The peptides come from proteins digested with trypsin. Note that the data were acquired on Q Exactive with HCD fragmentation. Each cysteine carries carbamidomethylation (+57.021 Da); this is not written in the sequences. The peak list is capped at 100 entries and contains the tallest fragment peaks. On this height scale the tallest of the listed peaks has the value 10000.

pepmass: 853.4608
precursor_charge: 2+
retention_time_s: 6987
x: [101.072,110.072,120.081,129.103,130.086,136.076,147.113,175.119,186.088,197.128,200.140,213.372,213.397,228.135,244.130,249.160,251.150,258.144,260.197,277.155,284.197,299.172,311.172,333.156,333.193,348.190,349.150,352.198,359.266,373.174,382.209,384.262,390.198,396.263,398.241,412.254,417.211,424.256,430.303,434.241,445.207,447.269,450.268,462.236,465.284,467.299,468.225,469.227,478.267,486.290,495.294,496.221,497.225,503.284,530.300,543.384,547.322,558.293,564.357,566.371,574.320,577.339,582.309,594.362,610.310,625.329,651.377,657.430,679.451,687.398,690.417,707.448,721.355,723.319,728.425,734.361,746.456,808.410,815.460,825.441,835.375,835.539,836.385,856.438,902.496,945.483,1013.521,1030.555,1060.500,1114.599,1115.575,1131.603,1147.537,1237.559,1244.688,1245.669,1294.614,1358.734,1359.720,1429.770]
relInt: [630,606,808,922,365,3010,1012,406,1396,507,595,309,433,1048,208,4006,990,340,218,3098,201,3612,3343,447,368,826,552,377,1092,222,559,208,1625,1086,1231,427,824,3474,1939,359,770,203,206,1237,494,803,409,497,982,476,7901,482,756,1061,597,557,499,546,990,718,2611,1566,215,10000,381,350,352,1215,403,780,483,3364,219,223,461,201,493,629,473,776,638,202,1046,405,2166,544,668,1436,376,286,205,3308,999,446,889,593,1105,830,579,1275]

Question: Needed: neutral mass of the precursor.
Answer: Multiplying (m/z − 1.00728) by 2 gives a neutral mass of 1704.907 Da.

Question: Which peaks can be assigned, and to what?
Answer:
ion	m/z
y1	147.113
y3	390.198
y4	503.284
y5	574.320
y6	687.398
y7	815.460
y8	902.496
y9	1030.555
y10	1131.603
y11	1244.688
y12	1358.734
y13	1429.770
b2	277.155
b3	348.190
b4	462.236
y1-18	129.103
y1-17	130.086
y2-18	258.144
y3-17	373.174
y9-17	1013.521
b4-17	445.207
b5-17	558.293
b10-18	1114.599
b10-17	1115.575
a2	249.160
a4	434.241
int. LAN	299.172
int. LANL	412.254
imm Q	101.072
imm Y	136.076

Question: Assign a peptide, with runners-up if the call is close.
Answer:
1. YLANLTQSQIALNEK (0.99)

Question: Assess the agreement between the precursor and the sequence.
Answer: Calculated m/z: 853.4596; error: +1.4 ppm.

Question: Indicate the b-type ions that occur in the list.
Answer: b2, b3 and b4.

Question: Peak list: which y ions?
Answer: y1, y3, y4, y5, y6, y7, y8, y9, y10, y11, y12 and y13.

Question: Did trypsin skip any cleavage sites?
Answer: Zero.